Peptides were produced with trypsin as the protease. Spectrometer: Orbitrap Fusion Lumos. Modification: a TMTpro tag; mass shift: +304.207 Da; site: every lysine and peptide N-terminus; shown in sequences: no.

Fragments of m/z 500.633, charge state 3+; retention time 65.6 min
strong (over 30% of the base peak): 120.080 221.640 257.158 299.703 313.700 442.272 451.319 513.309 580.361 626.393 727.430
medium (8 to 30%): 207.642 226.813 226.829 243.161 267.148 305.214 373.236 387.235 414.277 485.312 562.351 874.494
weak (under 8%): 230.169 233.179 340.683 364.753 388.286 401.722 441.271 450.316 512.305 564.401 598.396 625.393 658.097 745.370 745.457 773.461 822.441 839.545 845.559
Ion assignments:
451.319: y1+
580.361: y2+
727.430: y3+
874.494: y4+
442.272: b1+
221.640: b1++
513.309: b2+
257.158: b2++
626.393: b3+
313.700: b3++
773.461: b4+
387.235: b4++
562.351: y2-H2O+
414.277: a1+
485.312: a2+
598.396: a3+
120.080: F immonium
305.214: whole tag
ID: HALFFEK, firm, 99%
Mods: only the fixed ones; Molecular formula: C60[13C]14H112N12[15N]4O16; Calculated monoisotopic mass: 1498.8793 Da; Explained intensity: 78%; Bonds covered: 6 of 6; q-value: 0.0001; Order not fixed by the main ion series: none